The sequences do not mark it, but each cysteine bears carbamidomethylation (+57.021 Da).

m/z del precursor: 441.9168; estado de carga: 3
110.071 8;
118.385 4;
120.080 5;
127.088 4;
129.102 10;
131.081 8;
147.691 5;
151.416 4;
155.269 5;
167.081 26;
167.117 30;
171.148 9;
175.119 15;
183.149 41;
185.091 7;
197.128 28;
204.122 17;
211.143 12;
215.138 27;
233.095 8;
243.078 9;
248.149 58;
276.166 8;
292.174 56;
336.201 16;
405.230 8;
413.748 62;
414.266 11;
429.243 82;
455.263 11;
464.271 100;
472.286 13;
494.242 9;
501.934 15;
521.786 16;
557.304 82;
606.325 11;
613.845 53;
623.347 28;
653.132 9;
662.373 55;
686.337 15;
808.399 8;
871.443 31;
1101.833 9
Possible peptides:
1) PLADTPTRPVTR 99%
Matched intensity: 48%
Backbone bonds with an ion: 8 of 11
Protein match: Dihydropyrimidinase-related protein 5 (DPYSL5, Q9BPU6)
Protein positions: 510-521
Species: Homo sapiens
Neutral mass: 1322.729 Da
Residues the ladder does not order: P6-R8, P9-V10
Ion assignments: 175.119 [y1]; 183.149 [a2]; 197.128 [int(PV)]; 211.143 [b2]; 276.166 [y2]; 405.230 [y7-NH3++]; 413.748 [y7++]; 455.263 [y4-NH3]; 464.271 [y8++]; 472.286 [y4]; 521.786 [y9++]; 557.304 [y10++]; 613.845 [y11++]; 662.373 [parent++]

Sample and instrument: This one is from Homo sapiens. Note that fragmentation was by HCD.